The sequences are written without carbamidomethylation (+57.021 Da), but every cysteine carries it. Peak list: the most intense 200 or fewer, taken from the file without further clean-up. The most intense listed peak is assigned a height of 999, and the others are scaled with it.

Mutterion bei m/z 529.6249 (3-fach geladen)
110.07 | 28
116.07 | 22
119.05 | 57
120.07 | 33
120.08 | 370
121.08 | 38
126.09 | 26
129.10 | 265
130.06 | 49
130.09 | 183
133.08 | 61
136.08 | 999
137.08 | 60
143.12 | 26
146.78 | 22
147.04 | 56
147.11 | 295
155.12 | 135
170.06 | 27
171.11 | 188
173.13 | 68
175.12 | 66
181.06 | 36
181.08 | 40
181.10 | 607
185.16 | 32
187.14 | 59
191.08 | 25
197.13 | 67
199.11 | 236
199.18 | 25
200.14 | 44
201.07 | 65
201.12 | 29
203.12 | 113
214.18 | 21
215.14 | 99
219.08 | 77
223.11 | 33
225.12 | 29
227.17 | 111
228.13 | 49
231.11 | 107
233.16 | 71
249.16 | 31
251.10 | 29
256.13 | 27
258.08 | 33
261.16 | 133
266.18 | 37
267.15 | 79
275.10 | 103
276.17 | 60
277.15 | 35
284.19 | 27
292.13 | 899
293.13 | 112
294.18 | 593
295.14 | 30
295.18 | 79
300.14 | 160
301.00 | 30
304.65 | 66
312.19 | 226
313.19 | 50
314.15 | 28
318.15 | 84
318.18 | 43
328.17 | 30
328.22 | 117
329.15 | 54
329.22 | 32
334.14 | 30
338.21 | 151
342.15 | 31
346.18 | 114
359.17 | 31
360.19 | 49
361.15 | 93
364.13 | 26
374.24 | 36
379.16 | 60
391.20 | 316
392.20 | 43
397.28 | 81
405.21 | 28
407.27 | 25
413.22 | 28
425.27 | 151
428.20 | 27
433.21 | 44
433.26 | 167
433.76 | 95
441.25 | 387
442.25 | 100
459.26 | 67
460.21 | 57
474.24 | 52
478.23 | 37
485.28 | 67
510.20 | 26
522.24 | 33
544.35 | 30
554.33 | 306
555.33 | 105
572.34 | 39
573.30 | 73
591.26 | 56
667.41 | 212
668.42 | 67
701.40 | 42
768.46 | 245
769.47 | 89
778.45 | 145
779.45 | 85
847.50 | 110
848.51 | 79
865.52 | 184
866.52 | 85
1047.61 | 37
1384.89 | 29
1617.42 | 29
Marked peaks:
mz,ion
147.11,y1 +K
294.18,y2 +F
441.25,y3 +F
554.33,y4 +L
667.41,y5 +I
768.46,y6 +T
865.52,y7 +P
433.26,y7^2
292.13,b2 +YQ
391.20,b3 +V
522.24,b4 +M
129.10,y1-H2O
130.09,y1-NH3
276.17,y2-H2O
277.15,y2-NH3
847.50,y7-H2O
1047.61,y9-H2O
275.10,b2-NH3
591.26,b5-H2O
171.11,internal PT-CO
173.13,internal SI-CO
181.10,internal PT-H2O
187.14,internal TI-CO
191.08,internal MS-CO
197.13,internal TI-H2O
199.11,internal PT
199.18,internal IL-CO
200.14,internal QV-CO
201.07,internal MS-H2O
201.12,internal SI
203.12,internal VM-CO
215.14,internal TI
219.08,internal MS
227.17,internal IL
228.13,internal QV
231.11,internal VM
233.16,internal LF-CO
261.16,internal LF
267.15,internal FF-CO
295.14,internal FF
300.14,internal VMS-H2O
312.19,internal IPT
318.15,internal VMS
328.22,internal TIL
359.17,internal QVM
374.24,internal ILF
425.27,internal IPTI
572.34,internal PTILF
120.08,imm. F
136.08,imm. Y
121.08,imm. F M+1
137.08,imm. Y M+1
293.13,b2 M+1
295.18,y2 M+1
313.19,internal IPT M+1
329.22,internal TIL M+1
392.20,b3 M+1
433.76,y7^2 M+1
442.25,y3 M+1
555.33,y4 M+1
668.42,y5 M+1
769.47,y6 M+1
848.51,y7-H2O M+1
866.52,y7 M+1
Best candidate: YQVMSIPTILFFK (prob. 99%)
PTMs: none
Calculated mass: 1585.8578 Da
Intensity explained: 78%
Protein: Thioredoxin (trxA, A0A0K2GBA9)
Species: Nitrospira moscoviensis
Neutral mass: 1585.853 Da
Stretches of unproven order: Y1-Q2, S5-I6

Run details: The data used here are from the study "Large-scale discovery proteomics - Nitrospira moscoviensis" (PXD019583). Organism(s): Nitrospira moscoviensis. The peptides result from digestion with trypsin. The spectra were recorded on Q Exactive.